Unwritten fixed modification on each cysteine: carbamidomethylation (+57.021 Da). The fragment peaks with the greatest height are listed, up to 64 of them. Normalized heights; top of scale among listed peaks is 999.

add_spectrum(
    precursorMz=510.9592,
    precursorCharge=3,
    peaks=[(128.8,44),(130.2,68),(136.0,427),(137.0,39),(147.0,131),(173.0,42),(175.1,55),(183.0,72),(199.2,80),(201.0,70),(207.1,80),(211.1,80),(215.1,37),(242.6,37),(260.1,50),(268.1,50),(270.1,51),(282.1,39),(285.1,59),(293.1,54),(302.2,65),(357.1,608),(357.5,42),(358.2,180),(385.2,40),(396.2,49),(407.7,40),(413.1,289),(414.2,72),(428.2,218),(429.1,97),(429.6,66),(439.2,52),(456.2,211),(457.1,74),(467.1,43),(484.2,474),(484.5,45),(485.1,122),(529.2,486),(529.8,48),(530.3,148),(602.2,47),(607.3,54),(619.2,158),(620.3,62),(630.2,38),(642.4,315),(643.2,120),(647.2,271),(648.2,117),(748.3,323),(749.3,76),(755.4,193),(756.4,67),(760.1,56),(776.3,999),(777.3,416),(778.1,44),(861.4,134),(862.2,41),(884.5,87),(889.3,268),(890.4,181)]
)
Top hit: RQQAYELITAPLK (confidence 0.99)
Calculated mass: 1529.8566 Da; Explained intensity: 72%; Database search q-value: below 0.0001; Stretches of unproven order: R1-Q2
Assignments: 147.0 y(1) +K, 260.1 y(2) +L, 357.1 y(3) +P, 428.2 y(4) +A, 529.2 y(5) +T, 642.4 y(6) +I, 755.4 y(7) +L, 884.5 y(8) +E, 285.1 b(2) +RQ, 413.1 b(3) +Q, 207.1 b(3)++, 484.2 b(4) +A, 242.6 b(4)++, 647.2 b(5) +Y, 776.3 b(6) +E, 889.3 b(7) +L, 268.1 b(2)-NH3, 396.2 b(3)-NH3, 467.1 b(4)-NH3, 630.2 b(5)-NH3, 385.2 a(3), 456.2 a(4), 619.2 a(5), 136.0 imm. Y, 414.2 b(3) 13C, 643.2 y(6) 13C, 648.2 b(5) 13C, 756.4 y(7) 13C, 777.3 b(6) 13C, 890.4 b(7) 13C

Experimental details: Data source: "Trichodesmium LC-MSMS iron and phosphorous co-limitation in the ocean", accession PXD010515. Organism: Trichodesmium erythraeum IMS101. Sample details: strain: IMS101. Protease: trypsin. The instrument was Orbitrap Fusion. Fragment m/z values are accurate only to about 0.5.